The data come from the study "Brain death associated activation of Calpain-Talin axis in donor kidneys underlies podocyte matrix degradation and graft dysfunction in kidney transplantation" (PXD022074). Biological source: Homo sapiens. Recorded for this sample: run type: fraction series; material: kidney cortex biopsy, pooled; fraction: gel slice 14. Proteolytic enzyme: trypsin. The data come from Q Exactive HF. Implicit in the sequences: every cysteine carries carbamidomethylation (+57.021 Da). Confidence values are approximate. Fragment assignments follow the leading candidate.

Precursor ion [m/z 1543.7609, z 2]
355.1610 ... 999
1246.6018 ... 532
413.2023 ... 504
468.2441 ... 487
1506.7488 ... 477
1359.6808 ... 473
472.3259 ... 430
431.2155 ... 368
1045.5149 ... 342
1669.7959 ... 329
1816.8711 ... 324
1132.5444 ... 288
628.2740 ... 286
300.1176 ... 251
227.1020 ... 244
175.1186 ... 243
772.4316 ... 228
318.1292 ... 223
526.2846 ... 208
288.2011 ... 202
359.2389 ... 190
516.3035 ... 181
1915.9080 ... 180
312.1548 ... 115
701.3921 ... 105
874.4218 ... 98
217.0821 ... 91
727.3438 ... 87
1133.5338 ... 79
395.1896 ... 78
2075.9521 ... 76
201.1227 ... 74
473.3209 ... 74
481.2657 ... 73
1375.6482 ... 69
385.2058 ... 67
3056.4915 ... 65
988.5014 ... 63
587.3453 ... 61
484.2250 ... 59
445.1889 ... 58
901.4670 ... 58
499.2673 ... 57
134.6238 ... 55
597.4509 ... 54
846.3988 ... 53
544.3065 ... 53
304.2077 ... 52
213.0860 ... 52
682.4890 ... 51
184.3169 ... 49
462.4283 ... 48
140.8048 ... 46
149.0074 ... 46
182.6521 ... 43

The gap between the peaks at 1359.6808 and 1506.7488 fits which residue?
The peaks are 147.0680 apart, matching phenylalanine (F) with residue mass 147.0684.

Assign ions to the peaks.
175.1186: y1; 288.2011: y2; 359.2389: y3; 472.3259: y4; 587.3453: y5; 701.3921: y6; 772.4316: y7; 901.4670: y8; 988.5014: y9; 1045.5149: y10; 1132.5444: y11; 1246.6018: y12; 1359.6808: y13; 1506.7488: y14; 1669.7959: y15; 1816.8711: y16; 2075.9521: y18; 201.1227: b2; 431.2155: b4; 544.3065: b5; 312.1548: b3-H2O; 413.2023: b4-H2O; 526.2846: b5-H2O; 516.3035: a5; 217.0821: internal SE; 227.1020: internal PE; 300.1176: internal SET-H2O; 318.1292: internal SET; 355.1610: internal PEQ; 468.2441: internal LPEQ; 628.2740: internal PEQLC; 727.3438: internal PEQLCV

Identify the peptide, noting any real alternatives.
LSETLPEQLCVFYFLNSGSEANDLALR [firm]

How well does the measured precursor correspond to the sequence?
Taking 1543.7606 as the calculated m/z, the error equals +0.2 ppm.

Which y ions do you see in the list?
y1, y2, y3, y4, y5, y6, y7, y8, y9, y10, y11, y12, y13, y14, y15, y16 and y18.